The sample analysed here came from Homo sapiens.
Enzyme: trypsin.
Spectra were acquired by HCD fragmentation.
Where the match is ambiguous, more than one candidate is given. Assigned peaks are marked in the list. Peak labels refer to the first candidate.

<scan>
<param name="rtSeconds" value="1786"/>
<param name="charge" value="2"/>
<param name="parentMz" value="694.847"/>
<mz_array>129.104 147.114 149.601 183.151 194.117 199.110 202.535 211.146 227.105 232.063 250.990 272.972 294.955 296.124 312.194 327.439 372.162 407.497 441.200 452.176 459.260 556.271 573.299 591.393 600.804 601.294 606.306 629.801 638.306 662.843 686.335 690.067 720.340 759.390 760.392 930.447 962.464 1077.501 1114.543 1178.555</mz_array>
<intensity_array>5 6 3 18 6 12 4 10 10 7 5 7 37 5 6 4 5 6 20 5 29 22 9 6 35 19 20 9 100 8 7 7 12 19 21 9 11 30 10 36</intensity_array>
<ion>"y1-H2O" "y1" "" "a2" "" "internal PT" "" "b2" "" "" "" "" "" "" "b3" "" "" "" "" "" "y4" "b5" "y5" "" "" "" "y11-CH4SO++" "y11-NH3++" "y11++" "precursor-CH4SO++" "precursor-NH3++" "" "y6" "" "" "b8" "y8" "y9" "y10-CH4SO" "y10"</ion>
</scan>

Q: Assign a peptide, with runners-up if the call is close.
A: LPTDELM[Oxidation]NPSQK
ID confidence: 99%

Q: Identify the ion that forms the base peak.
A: Identity of m/z 638.306: y11++ - the last 11 residues (PTDELMNPSQK), charge 2+.

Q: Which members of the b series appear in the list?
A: b2, b3, b5 and b8.